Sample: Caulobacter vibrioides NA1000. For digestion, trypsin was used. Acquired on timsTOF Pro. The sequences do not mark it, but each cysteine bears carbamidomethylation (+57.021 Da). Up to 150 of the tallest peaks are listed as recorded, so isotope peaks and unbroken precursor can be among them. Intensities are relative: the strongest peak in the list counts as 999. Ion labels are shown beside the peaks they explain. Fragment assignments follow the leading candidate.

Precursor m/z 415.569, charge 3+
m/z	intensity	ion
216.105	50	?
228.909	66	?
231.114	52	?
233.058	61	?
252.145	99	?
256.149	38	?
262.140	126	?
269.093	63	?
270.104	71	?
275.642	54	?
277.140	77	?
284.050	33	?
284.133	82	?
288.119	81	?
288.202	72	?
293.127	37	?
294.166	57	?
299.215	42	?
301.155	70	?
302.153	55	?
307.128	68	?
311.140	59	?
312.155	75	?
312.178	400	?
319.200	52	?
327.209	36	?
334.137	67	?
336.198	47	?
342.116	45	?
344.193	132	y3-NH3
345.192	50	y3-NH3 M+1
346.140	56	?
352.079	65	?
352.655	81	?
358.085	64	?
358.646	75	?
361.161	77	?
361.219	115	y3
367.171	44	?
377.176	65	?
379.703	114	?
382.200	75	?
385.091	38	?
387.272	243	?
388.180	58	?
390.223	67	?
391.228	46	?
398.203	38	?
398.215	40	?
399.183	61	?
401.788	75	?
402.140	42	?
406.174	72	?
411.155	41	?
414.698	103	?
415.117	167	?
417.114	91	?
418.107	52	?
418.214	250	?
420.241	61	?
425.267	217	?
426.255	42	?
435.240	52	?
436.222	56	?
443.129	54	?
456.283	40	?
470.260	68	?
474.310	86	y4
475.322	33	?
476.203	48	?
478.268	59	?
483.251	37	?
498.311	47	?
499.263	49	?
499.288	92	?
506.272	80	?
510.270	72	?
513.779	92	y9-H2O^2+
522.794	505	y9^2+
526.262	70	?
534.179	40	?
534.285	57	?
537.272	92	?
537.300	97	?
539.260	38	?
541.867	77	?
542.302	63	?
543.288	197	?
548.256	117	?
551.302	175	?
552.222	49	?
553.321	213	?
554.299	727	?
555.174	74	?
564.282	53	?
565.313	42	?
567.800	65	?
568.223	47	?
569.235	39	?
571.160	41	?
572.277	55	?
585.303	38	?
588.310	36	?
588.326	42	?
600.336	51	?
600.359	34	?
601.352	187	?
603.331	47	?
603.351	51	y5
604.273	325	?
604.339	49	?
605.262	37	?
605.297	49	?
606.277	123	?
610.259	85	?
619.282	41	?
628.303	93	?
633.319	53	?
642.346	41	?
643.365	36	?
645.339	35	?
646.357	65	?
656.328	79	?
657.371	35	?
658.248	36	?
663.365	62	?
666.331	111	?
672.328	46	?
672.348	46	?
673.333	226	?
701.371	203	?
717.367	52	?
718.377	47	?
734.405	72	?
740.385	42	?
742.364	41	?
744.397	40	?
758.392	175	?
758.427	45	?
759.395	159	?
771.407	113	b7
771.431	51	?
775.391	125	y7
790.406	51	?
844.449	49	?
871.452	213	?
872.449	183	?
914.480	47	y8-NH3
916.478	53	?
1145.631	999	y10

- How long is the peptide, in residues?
  Residues: 11.

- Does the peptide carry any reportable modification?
  None to report.

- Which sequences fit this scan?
  VTIRGDEISVR, probability 0.99

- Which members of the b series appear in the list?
  b7.

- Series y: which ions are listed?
  y3, y4, y5, y7, y9 and y10.